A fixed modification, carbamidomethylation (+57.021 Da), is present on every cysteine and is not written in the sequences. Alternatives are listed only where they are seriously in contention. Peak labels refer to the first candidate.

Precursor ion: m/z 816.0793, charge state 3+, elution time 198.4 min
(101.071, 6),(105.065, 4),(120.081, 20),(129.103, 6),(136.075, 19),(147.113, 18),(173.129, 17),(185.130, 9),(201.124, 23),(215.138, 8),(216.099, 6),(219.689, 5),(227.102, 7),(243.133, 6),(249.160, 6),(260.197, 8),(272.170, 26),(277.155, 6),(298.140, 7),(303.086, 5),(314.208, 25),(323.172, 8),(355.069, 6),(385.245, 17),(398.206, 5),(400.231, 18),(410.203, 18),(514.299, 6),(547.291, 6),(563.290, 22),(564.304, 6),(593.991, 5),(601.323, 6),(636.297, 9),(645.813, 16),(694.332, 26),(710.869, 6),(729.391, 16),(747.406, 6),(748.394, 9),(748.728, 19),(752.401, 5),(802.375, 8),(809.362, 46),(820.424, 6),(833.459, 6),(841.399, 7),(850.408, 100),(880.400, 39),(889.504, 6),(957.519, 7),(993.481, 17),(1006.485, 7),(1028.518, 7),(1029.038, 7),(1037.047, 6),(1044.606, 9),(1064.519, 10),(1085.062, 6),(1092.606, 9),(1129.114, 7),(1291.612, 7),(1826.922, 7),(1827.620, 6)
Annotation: 272.170 y(2) +PR, 400.231 y(3) +Q, 563.290 y(4) +Y, 694.332 y(5) +M, 809.362 y(6) +D, 880.400 y(7) +A, 993.481 y(8) +L, 1064.519 y(9) +A, 645.813 y(11)++ +PE, 850.408 y(15)++, 201.124 b(2) +SI, 314.208 b(3) +L, 385.245 b(4) +A, 747.406 b(7) +FSQ, 841.399 y(15)-H2O++, 514.299 b(5)-H2O, 729.391 b(7)-H2O, 173.129 a(2), 185.130 int(LA), 216.099 int(SQ), 227.102 int(PE), 298.140 int(PEA), 323.172 int(QPP), 410.203 int(SQPP), 636.297 int(PPQSPE), 101.071 Imm-Q, 120.081 Imm-F, 136.075 Imm-Y
Hits:
1. SILAFSQPPQSPEALADMYQPR	near certain
PTMs: none | Calculated mass: 2445.1998 Da | Share of listed intensity explained: 68% | Bond coverage: 13 of 21 | Protein: Fermitin family homolog 1 (FERMT1, Q9BQL6) | Residues: 217-238

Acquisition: The sample was prepared from Homo sapiens. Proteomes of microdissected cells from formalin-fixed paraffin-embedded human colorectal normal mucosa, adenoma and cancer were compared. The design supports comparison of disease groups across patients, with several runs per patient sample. Sample conditions: material: colorectal tissue, microdissected cells (FFPE); clinical group: cancer. Precursor fragmentation: HCD.